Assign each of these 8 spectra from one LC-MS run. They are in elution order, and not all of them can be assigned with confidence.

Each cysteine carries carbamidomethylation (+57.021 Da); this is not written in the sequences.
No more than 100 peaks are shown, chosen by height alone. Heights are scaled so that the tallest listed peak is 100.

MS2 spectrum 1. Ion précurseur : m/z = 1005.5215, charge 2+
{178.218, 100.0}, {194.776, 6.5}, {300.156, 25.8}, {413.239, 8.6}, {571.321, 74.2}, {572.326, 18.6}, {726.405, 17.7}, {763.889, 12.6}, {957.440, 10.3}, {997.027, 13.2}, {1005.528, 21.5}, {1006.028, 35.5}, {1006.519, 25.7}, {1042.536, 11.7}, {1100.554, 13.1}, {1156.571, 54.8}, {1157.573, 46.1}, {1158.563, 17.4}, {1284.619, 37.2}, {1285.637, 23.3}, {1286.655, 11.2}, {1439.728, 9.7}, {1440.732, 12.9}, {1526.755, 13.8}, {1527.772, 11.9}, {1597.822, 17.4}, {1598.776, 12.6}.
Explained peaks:
* 571.321 = y5
* 1042.536 = y12
* 1156.571 = y14
* 1284.619 = y15
* 1526.755 = y16
* 763.889 = y16++
* 1597.822 = y17
* 300.156 = b3
* 413.239 = b4
* 1439.728 = b16
* 1005.528 = p++
* 572.326 = y5 isotope
* 1006.028 = p++ isotope
* 1157.573 = y14 isotope
* 1440.732 = b16 isotope
* 1527.772 = y16 isotope
First choice: GEIIAK(+114.04)QGGGGGGGSVPGIER [probable]

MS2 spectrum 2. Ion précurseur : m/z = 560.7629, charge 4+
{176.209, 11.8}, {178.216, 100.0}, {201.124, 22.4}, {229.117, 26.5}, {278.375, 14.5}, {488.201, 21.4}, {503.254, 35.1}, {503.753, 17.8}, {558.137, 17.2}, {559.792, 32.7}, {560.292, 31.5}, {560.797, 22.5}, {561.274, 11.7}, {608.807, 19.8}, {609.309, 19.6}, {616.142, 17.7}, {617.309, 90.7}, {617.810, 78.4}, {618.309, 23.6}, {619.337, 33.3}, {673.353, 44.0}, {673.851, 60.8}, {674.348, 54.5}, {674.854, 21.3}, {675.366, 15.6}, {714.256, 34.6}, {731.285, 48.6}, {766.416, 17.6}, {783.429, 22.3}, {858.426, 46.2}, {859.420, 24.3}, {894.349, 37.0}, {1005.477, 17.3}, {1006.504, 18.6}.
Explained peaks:
* 858.426 = y6
* 503.254 = y7++
* 617.309 = y9++
* 673.851 = y10++
* 488.201 = b4
* 731.285 = b6
* 894.349 = b7
* 714.256 = b6-NH3
* 201.124 = internal LD-CO
* 229.117 = internal LD
* 503.753 = y7++ isotope
* 617.810 = y9++ isotope
* 618.309 = y9++ 2nd isotope
* 674.348 = y10++ isotope
* 674.854 = y10++ 2nd isotope
First choice: KDDEENYLDLFSHK(+114.04)NMK [favoured] or KDDEENYLDLFSHKNMK(+114.04) [outside chance]

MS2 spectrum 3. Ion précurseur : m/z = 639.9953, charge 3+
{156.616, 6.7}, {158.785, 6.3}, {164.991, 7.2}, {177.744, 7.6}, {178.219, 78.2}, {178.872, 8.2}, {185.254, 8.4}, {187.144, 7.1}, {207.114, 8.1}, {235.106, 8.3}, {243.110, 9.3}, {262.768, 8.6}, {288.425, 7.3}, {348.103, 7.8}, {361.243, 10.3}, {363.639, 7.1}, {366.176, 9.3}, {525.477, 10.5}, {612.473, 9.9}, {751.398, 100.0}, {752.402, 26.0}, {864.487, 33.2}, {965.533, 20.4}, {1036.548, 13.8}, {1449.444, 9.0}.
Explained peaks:
* 361.243 = y3
* 751.398 = y7
* 864.487 = y8
* 965.533 = y9
* 1036.548 = y10
* 235.106 = b2
* 207.114 = a2
* 243.110 = internal NQ
* 752.402 = y7 isotope
First choice: FSNQYK(+114.04)ATIGADFLTK [probable]

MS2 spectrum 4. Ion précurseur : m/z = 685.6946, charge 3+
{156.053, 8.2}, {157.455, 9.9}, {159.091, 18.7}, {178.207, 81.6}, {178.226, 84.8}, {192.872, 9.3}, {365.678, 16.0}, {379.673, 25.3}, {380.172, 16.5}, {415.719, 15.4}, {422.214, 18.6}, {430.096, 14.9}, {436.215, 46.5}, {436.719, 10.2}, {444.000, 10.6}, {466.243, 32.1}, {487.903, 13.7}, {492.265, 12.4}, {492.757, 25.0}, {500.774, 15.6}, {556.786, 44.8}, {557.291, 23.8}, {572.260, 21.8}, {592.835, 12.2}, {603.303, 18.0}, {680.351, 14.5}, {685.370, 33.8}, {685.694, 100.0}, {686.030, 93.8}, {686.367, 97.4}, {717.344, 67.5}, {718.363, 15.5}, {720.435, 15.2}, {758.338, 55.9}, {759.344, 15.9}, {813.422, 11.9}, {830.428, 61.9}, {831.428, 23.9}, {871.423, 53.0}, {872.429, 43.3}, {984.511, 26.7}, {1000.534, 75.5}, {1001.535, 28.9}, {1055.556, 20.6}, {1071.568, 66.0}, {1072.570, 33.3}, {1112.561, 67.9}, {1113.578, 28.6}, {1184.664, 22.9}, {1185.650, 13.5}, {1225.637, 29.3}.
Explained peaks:
* 466.243 = y4
* 603.303 = y5
* 717.344 = y6
* 830.428 = y7
* 415.719 = y7++
* 1000.534 = y9
* 500.774 = y9++
* 1071.568 = y10
* 1184.664 = y11
* 592.835 = y11++
* 572.260 = b4
* 758.338 = b5
* 379.673 = b5++
* 871.423 = b6
* 436.215 = b6++
* 984.511 = b7
* 492.757 = b7++
* 1055.556 = b8
* 1112.561 = b9
* 556.786 = b9++
* 1225.637 = b10
* 492.265 = y9-NH3++
* 685.694 = p+++
* 422.214 = internal INHG
* 159.091 = imm. W
* 380.172 = b5++ isotope
* 436.719 = b6++ isotope
* 557.291 = b9++ isotope
* 686.030 = p+++ isotope
* 686.367 = p+++ 2nd isotope
* 759.344 = b5 isotope
* 831.428 = y7 isotope
* 872.429 = b6 isotope
* 1001.535 = y9 isotope
* 1072.570 = y10 isotope
First choice: RHDYWLLAGIINHGYAR [secure]

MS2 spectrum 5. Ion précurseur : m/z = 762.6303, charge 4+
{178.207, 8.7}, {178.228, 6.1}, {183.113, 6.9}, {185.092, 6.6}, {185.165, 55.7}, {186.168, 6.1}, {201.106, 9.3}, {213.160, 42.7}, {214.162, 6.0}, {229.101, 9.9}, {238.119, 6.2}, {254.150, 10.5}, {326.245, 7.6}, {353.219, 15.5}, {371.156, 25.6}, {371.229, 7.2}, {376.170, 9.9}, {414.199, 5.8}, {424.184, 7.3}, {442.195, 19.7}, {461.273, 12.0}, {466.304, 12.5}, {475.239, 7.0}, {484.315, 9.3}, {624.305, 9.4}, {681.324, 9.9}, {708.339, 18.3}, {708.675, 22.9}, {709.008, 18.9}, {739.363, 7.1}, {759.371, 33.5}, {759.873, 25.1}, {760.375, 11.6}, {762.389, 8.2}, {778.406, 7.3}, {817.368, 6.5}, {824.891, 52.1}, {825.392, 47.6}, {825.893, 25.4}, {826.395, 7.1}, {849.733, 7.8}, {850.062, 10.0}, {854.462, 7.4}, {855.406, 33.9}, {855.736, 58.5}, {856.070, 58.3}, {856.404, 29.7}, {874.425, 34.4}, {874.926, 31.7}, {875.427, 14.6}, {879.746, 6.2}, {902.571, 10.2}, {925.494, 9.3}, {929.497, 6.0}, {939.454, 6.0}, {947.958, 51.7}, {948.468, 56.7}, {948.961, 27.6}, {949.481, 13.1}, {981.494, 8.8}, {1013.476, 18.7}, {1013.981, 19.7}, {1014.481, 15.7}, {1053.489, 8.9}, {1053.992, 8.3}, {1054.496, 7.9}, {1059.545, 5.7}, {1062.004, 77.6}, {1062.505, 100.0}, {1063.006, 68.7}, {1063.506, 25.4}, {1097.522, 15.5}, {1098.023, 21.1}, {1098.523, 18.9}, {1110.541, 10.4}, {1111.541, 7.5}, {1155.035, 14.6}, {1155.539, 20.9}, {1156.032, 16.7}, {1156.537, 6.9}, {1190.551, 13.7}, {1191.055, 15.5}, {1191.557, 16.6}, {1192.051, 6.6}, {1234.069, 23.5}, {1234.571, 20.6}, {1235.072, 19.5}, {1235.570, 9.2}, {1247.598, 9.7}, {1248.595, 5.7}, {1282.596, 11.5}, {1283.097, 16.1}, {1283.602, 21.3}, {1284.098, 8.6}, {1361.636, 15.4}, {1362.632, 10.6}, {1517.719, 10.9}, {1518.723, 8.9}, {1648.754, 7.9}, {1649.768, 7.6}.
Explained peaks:
* 461.273 = y4
* 739.363 = y6
* 981.494 = y7
* 1110.541 = y8
* 1247.598 = y9
* 624.305 = y9++
* 1361.636 = y10
* 681.324 = y10++
* 1517.719 = y12
* 759.371 = y12++
* 1648.754 = y13
* 824.891 = y13++
* 874.425 = y14++
* 947.958 = y15++
* 1013.476 = y16++
* 1062.004 = y17++
* 708.339 = y17+++
* 1097.522 = y18++
* 1155.035 = y19++
* 1190.551 = y20++
* 1234.069 = y21++
* 1282.596 = y22++
* 855.406 = y22+++
* 213.160 = b2
* 326.245 = b3
* 484.315 = b5
* 854.462 = b9
* 925.494 = b10
* 939.454 = y15-NH3++
* 1053.489 = y17-NH3++
* 466.304 = b5-H2O
* 185.165 = a2
* 185.092 = internal PS
* 201.106 = internal PM-CO
* 229.101 = internal PM
* 371.156 = internal PSAD
* 376.170 = internal PMF
* 442.195 = internal PSADA
* 475.239 = internal PMFV
* 186.168 = a2 isotope
* 214.162 = b2 isotope
* 708.675 = y17+++ isotope
* 709.008 = y17+++ 2nd isotope
* 759.873 = y12++ isotope
* 760.375 = y12++ 2nd isotope
* 825.392 = y13++ isotope
* 825.893 = y13++ 2nd isotope
* 826.395 = y13++ 3rd isotope
* 855.736 = y22+++ isotope
* 856.070 = y22+++ 2nd isotope
* 856.404 = y22+++ 3rd isotope
* 874.926 = y14++ isotope
* 875.427 = y14++ 2nd isotope
* 948.468 = y15++ isotope
* 948.961 = y15++ 2nd isotope
* 1013.981 = y16++ isotope
* 1014.481 = y16++ 2nd isotope
* 1053.992 = y17-NH3++ isotope
* 1054.496 = y17-NH3++ 2nd isotope
* 1062.505 = y17++ isotope
* 1063.006 = y17++ 2nd isotope
* 1063.506 = y17++ 3rd isotope
* 1098.023 = y18++ isotope
* 1098.523 = y18++ 2nd isotope
* 1111.541 = y8 isotope
* 1155.539 = y19++ isotope
* 1156.032 = y19++ 2nd isotope
* 1156.537 = y19++ 3rd isotope
* 1191.055 = y20++ isotope
* 1191.557 = y20++ 2nd isotope
* 1192.051 = y20++ 3rd isotope
* 1234.571 = y21++ isotope
* 1235.072 = y21++ 2nd isotope
* 1235.570 = y21++ 3rd isotope
* 1248.595 = y9 isotope
* 1283.097 = y22++ isotope
* 1283.602 = y22++ 2nd isotope
* 1284.098 = y22++ 3rd isotope
* 1362.632 = y10 isotope
* 1518.723 = y12 isotope
* 1649.768 = y13 isotope
First choice: VIISAPSADAPMFVMGVNHEK(+114.04)YDNSLK [secure]

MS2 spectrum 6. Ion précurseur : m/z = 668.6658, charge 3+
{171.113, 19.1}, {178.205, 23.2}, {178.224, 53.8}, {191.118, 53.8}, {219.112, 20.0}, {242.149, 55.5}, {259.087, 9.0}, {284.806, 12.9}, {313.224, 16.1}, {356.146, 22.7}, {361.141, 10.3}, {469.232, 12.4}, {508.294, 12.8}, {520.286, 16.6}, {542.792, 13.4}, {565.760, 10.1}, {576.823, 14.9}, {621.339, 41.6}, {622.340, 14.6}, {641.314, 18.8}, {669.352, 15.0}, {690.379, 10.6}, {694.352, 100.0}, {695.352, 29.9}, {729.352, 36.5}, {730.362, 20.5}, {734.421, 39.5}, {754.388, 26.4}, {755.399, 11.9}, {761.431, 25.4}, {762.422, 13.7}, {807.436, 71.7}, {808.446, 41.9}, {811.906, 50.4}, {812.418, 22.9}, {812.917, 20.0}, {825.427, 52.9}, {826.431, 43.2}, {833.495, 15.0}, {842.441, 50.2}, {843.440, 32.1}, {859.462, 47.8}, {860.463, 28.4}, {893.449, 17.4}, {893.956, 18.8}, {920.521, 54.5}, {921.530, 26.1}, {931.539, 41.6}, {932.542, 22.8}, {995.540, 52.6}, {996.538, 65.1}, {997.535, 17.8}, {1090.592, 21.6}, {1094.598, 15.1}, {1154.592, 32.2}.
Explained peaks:
* 520.286 = y3
* 621.339 = y4
* 734.421 = y5
* 833.495 = y6
* 1154.592 = y9
* 811.906 = y13++
* 893.449 = y14++
* 219.112 = b2
* 1090.592 = y9-CH4SO
* 754.388 = y12-H2O++
* 191.118 = a2
* 356.146 = internal PEE
* 469.232 = internal PEEI
* 622.340 = y4 isotope
* 893.956 = y14++ isotope
First choice: AFYPEEISSM(+15.99)VLTK(+114.04)MK [favoured] or AFYPEEISSM(+15.99)VLTKMK(+114.04) [outside chance]

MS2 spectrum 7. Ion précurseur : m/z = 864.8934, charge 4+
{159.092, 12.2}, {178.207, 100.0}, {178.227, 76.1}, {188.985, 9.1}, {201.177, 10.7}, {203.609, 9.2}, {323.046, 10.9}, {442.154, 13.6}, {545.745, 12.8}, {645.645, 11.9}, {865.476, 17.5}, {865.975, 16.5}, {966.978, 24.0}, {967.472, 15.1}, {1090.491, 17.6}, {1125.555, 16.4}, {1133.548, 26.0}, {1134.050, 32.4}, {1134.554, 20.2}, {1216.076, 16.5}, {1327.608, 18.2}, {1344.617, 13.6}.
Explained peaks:
* 1327.608 = y11
* 966.978 = y15++
* 1133.548 = y18++
* 442.154 = b4
* 159.092 = imm. W
* 967.472 = y15++ isotope
* 1134.050 = y18++ isotope
* 1134.554 = y18++ 2nd isotope
First choice: NPDDITNEEYGEFYK(+114.04)SLTNDWEDHLAVK [uncertain]

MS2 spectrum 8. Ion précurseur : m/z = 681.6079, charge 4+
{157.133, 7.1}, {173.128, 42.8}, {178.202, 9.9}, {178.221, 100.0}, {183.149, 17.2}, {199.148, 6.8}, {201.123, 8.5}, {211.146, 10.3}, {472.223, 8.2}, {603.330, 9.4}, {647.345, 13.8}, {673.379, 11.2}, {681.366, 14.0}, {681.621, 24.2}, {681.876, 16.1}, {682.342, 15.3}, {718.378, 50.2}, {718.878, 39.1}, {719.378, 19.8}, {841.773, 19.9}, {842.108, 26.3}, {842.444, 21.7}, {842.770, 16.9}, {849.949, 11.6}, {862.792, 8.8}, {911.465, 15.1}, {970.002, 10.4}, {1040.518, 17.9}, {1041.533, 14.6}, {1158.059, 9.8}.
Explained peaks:
* 673.379 = y5
* 1040.518 = y8
* 718.378 = y12++
* 970.002 = y15++
* 841.773 = y20+++
* 201.123 = b2
* 173.128 = a2
* 183.149 = internal IP-CO
* 211.146 = internal IP
* 472.223 = internal PICT
* 718.878 = y12++ isotope
* 719.378 = y12++ 2nd isotope
* 842.108 = y20+++ isotope
* 842.444 = y20+++ 2nd isotope
First choice: SIPICTLK(+114.04)NFPNAIEHTLQWAR [uncertain]

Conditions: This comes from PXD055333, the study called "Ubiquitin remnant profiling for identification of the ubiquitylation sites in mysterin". Sample origin: Homo sapiens. Sample details: strain: HEK293T; material: cells; genotype: mysterin RING finger and RZ finger mutant (H4014N/H4509A) overexpression; extract: K-ε-GG ubiquitin remnant peptide enrichment. Proteolytic enzyme: trypsin. Setup: Orbitrap Fusion Lumos, HCD.